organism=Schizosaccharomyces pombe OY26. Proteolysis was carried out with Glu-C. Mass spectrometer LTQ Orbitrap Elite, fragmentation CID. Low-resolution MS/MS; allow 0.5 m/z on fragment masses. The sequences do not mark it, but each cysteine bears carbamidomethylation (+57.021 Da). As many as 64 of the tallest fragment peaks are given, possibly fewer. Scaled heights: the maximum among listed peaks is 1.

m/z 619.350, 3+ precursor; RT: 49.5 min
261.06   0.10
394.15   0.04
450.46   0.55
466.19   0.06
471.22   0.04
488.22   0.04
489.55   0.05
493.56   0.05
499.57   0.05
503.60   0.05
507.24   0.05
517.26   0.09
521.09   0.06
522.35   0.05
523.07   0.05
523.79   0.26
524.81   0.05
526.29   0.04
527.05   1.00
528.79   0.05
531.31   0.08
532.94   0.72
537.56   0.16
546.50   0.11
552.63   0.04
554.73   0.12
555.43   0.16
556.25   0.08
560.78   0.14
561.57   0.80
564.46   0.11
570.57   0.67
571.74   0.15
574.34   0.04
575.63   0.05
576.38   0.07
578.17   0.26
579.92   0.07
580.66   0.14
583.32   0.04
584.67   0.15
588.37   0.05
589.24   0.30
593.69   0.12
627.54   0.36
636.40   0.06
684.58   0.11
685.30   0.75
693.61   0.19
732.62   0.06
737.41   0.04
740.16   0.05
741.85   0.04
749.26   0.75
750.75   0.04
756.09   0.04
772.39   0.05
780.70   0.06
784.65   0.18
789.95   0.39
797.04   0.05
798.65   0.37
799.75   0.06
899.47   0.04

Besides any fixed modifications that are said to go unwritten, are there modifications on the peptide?
The answer is no.

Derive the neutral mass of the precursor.
Mass (neutral) 1855.028 Da, computed as (m/z − 1.00728) × 3.

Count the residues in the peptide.
It contains 17 residues.

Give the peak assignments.
y(2)	261.06
y(4)	488.22
b(7)	784.65
b(8)	899.47
b(8)^2+	450.46
b(11)^2+	578.17
b(12)^2+	627.54
b(14)^2+	749.26
b(15)^2+	798.65
b(15)^3+	532.94
b(16)^3+	570.57

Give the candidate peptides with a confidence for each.
SQRKRGADVGVVDKVIE
Certainty: confident

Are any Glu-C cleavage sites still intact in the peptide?
Zero missed sites.

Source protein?
Serine--tRNA ligase, cytoplasmic (SPAC29A4.15, O14018), residues 21 to 37.

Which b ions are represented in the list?
b7, b8, b11, b12, b14, b15 and b16.

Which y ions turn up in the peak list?
y2 and y4.